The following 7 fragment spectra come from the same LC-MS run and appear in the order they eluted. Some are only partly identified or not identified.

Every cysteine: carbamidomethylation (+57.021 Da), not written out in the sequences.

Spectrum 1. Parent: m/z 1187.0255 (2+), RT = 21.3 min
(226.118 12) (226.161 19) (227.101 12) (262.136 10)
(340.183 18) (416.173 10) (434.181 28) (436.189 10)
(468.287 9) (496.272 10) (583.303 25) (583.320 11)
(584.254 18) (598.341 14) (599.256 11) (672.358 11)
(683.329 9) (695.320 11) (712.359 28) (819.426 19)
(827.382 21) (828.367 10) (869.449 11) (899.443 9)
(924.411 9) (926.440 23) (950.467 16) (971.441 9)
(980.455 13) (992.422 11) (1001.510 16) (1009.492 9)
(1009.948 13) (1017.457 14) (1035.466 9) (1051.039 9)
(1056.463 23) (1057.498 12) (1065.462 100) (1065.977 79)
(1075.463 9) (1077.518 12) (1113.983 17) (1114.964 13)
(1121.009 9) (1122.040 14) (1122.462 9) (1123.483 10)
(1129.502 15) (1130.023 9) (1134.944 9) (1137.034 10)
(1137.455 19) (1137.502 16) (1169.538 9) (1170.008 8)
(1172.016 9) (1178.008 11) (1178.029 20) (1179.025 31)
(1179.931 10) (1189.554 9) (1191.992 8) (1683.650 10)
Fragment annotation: 262.136 [y2 +DK] | 434.181 [y4 +DG] | 819.426 [y7 +EKK] | 1077.518 [y9 +EE] | 1065.462 [y19++] | 1129.502 [y20++ +K] | 583.303 [b5] | 712.359 [b6 +E] | 827.382 [b7 +D] | 926.440 [b8 +V] | 584.254 [b11++ +GS[Dehydrated]D] | 1683.650 [b15] | 1056.463 [b19++] | 1113.983 [b20++ +D] | 416.173 [y4-H2O] | 672.358 [y6-H2O] | 1121.009 [y20-NH3++] | 226.118 [b2-H2O] | 227.101 [b2-NH3] | 695.320 [b6-NH3] | 1035.466 [b10-NH3] | 1178.029 [p-H2O++] | 340.183 [internal PEI]
Sequences that fit:
1. DKPEIEDVGS[Dehydrated]DEEEEKKDGDK | weak, 55%
2. DKPEIEDVGSD[Dehydrated]EEEEKKDGDK | very weak, 10%
3. DKPEIEDVGSDE[Dehydrated]EEEKKDGDK | very weak, 5%
4. DKPEIEDVGSDEE[Dehydrated]EEKKDGDK | very weak, 5%
Same sequence; the site is what is uncertain.

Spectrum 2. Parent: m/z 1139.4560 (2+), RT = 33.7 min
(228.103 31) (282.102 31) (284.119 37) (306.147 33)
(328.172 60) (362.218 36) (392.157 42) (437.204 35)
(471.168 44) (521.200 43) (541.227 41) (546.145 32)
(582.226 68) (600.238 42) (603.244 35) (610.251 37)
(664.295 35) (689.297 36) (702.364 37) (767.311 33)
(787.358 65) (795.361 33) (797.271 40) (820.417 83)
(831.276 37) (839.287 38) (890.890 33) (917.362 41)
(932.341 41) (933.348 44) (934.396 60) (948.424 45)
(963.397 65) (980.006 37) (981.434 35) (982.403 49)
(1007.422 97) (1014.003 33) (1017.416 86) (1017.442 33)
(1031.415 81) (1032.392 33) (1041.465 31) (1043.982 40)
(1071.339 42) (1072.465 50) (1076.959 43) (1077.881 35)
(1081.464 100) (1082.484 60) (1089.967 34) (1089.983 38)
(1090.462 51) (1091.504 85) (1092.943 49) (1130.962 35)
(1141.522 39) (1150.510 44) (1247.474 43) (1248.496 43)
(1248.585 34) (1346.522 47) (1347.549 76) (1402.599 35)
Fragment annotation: 664.295 [y6] | 831.276 [y7 +S[Phospho]] | 932.341 [y8 +T] | 1247.474 [y11 +SVE] | 1346.522 [y12 +V] | 1017.416 [y19++] | 471.168 [b4] | 1031.415 [b10] | 963.397 [y9-H3PO4] | 1248.585 [y12-H3PO4] | 1090.462 [p-H3PO4++] | 1130.962 [p-NH3++] | 933.348 [y8 isotope]
Sequences that fit:
1. EDPEGAM[Oxidation]SVVSVETS[Phospho]DDGTTR | very weak, 15%
2. EDPEGAM[Oxidation]SVVSVETSDDGTT[Phospho]R | very weak, 15%
3. EDPEGAM[Oxidation]SVVSVETSDDGT[Phospho]TR | very weak, 10%
4. EDPEGAM[Oxidation]SVVSVET[Phospho]SDDGTTR | very weak, 5%
Same sequence; the site is what is uncertain.

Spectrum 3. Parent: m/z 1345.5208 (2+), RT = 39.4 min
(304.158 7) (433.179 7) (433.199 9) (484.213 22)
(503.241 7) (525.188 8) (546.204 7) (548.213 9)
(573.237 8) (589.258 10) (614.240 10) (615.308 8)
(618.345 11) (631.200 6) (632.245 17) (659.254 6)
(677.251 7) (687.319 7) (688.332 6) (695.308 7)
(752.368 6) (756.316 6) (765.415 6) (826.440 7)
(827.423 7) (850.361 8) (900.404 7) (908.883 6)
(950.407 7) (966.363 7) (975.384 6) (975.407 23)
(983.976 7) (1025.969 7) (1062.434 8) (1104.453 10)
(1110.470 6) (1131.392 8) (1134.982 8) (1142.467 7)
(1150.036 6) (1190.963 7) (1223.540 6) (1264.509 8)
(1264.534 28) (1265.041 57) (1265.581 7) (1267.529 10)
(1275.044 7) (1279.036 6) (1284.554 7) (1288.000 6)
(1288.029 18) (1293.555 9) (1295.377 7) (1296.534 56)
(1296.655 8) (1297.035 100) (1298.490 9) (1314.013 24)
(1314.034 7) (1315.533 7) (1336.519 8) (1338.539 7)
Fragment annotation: 304.158 [y2 +ER] | 433.199 [y3 +E] | 975.407 [y7] | 1104.453 [y8 +E] | 433.179 [b3 +REM[Oxidation]] | 548.213 [b4 +D] | 677.251 [b5 +E] | 1062.434 [b9] | 632.245 [y5-NH3] | 484.213 [b4-CH4SO] | 659.254 [b5-H2O] | 1296.534 [p-H3PO4++] | 1336.519 [p-H2O++] | 1297.035 [p-H3PO4++ isotope]
Sequences that fit:
1. REM[Oxidation]DESLANLS[Phospho]EDEYYSEEER | moderate, 65%
2. REM[Oxidation]DES[Phospho]LANLSEDEYYSEEER | very weak, 15%
Same sequence; the site is what is uncertain.

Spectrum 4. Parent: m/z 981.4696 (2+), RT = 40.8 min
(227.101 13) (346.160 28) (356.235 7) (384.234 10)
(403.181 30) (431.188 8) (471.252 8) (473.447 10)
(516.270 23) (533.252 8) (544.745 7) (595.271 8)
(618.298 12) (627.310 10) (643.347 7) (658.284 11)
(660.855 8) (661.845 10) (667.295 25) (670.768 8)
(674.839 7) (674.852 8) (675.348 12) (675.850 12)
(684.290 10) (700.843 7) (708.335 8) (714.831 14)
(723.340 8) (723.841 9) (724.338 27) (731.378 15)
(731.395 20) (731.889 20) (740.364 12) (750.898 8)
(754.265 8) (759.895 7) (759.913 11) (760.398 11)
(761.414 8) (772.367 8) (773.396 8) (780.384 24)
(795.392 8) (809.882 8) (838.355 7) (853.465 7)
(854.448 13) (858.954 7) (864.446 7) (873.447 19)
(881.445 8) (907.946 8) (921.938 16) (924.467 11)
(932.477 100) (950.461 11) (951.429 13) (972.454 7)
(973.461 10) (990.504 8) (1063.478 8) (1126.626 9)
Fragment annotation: 346.160 [y3 +PET] | 403.181 [y4 +G] | 516.270 [y5 +L] | 773.396 [y8 +SGI] | 384.234 [b3 +RQV] | 838.355 [b7] | 951.429 [b8 +L] | 544.745 [b9++ +H] | 595.271 [b10++ +T] | 667.295 [b12++ +SG] | 723.841 [b13++ +I] | 780.384 [b14++ +L] | 921.938 [b17++ +GPE] | 740.364 [b7-H3PO4] | 990.504 [b9-H3PO4] | 658.284 [b12-H2O++] | 674.852 [b13-H3PO4++] | 714.831 [b13-H2O++] | 731.395 [b14-H3PO4++] | 759.913 [b15-H3PO4++] | 356.235 [a3] | 932.477 [p-H3PO4++] | 972.454 [p-H2O++] | 227.101 [internal PE] | 675.348 [b13-H3PO4++ isotope] | 675.850 [b13-H3PO4++ 2nd isotope]
Sequences that fit:
1. RQVS[Phospho]ASELHTSGILGPET | weak, 55%
2. RQVSAS[Phospho]ELHTSGILGPET | weak, 40%
Same sequence; the site is what is uncertain.

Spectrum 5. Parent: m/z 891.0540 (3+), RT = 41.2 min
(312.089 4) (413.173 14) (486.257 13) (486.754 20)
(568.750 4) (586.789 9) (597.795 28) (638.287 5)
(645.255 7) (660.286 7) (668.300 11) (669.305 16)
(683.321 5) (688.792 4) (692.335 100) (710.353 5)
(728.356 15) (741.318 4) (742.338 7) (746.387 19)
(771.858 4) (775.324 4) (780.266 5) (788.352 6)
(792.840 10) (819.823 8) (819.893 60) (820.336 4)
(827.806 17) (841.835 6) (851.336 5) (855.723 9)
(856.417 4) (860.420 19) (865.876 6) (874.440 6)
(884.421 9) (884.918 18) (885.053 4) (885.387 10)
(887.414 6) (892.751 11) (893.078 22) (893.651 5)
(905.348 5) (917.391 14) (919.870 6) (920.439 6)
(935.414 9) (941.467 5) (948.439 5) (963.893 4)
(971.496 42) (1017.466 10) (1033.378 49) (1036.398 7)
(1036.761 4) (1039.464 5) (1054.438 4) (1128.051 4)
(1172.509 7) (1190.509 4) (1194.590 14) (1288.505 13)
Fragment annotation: 746.387 [y7] | 874.440 [y9 +GA] | 971.496 [y10 +P] | 486.257 [y10++] | 586.789 [y13++ +GGS] | 692.335 [y16++ +PGG] | 819.893 [y19++ +PSA] | 884.421 [y20++ +E] | 948.439 [y22++ +GA] | 1033.378 [b10] | 1288.505 [b13 +PSA] | 683.321 [y16-H2O++] | 935.414 [b10-H3PO4] | 1190.509 [b13-H3PO4] | 885.053 [p-H2O+++] | 885.387 [p-NH3+++] | 413.173 [internal PGGGGS] | 884.918 [y20++ isotope]
Sequences that fit:
1. S[Phospho]ISSSSFGAEPSAPGGGGSPGACPALGTK | very weak, 25%
2. SISSS[Phospho]SFGAEPSAPGGGGSPGACPALGTK | very weak, 20%
3. SISS[Phospho]SSFGAEPSAPGGGGSPGACPALGTK | very weak, 15%
4. SISSSS[Phospho]FGAEPSAPGGGGSPGACPALGTK | very weak, 15%
Same sequence; the site is what is uncertain.

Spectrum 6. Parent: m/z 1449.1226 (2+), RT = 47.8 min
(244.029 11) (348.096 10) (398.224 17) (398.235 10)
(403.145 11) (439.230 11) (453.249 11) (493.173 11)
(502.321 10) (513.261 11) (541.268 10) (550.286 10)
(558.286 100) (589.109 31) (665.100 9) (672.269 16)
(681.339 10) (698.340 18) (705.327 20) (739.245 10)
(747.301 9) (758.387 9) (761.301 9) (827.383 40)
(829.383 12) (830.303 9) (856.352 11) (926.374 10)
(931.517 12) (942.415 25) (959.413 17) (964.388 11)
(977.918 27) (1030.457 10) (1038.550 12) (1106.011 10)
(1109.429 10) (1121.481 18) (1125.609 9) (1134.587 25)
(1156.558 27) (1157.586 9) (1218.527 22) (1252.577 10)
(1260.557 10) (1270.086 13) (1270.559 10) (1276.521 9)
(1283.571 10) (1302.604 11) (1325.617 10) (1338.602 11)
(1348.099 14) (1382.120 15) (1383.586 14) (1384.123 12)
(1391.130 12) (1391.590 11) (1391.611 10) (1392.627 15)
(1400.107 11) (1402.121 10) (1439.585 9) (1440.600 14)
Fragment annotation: 558.286 [y5] | 926.374 [y8 +S[Phospho]SN] | 398.224 [b3 +FHI] | 698.340 [b5 +NW] | 827.383 [b6 +E] | 942.415 [b7 +D] | 541.268 [y5-NH3] | 1109.429 [y10-NH3] | 977.918 [b16-NH3++] | 1121.481 [b19-H3PO4++] | 1283.571 [b22-H3PO4++] | 1400.107 [p-H3PO4++] | 1440.600 [p-NH3++] | 439.230 [internal NPNL] | 453.249 [internal PNLQ]
Sequences that fit:
1. FHINWEDNTEKLEDAES[Phospho]SNPNLQS | weak, 40%
2. FHINWEDNT[Phospho]EKLEDAESSNPNLQS | very weak, 20%
3. FHINWEDNTEKLEDAESS[Phospho]NPNLQS | very weak, 15%
Same sequence; the site is what is uncertain.

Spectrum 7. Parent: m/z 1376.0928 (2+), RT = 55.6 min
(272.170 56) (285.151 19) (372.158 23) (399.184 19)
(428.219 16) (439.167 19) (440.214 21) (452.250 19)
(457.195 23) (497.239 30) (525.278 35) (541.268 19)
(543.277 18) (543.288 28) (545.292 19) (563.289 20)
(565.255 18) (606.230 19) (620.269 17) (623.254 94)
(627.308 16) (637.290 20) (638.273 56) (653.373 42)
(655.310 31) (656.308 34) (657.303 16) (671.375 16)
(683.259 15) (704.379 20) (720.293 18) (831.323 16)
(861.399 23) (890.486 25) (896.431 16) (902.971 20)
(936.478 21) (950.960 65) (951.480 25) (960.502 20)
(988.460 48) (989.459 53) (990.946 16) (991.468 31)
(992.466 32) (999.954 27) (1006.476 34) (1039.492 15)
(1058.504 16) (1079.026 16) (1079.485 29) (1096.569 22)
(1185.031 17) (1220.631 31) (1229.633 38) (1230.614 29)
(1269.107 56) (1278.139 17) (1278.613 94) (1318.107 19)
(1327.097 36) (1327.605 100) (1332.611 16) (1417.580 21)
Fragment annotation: 272.170 [y2 +PR] | 439.167 [y3 +S[Phospho]] | 623.254 [y5 +PS] | 285.151 [b3 +GLN] | 497.239 [b5 +PD] | 655.310 [b7 +GT] | 936.478 [b10 +PAL] | 428.219 [y4-H3PO4] | 525.278 [y5-H3PO4] | 606.230 [y5-NH3] | 653.373 [y6-H3PO4] | 988.460 [y9-H3PO4] | 999.954 [y19-H3PO4++] | 1185.031 [y23-H3PO4++] | 637.290 [b7-H2O] | 638.273 [b7-NH3] | 1006.476 [b11-NH3] | 1220.631 [b13-NH3] | 627.308 [a7] | 1327.097 [p-H3PO4++] | 440.214 [internal LNPD] | 989.459 [y9-H3PO4 isotope] | 1327.605 [p-H3PO4++ isotope]
Sequences that fit:
1. GLNPDGTPALSTLGGFS[Phospho]PAS[Phospho]KPSS[Phospho]PR | weak, 60%
2. GLNPDGTPALST[Phospho]LGGFS[Phospho]PASKPSS[Phospho]PR | very weak, 10%
3. GLNPDGTPALST[Phospho]LGGFSPAS[Phospho]KPSS[Phospho]PR | very weak, 5%
Same sequence; the site is what is uncertain.

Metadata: Material from Homo sapiens was analysed. Proteogenomic study of adenocarcinoma of the esophagogastric junction (AEG), profiling the proteome and phosphoproteome of tumor tissues and paired normal adjacent tissues from 103 untreated patients. Tumor versus normal differences and proteomic subtypes of tumors were examined. Digestion enzyme: trypsin. Spectrometer: autoflex.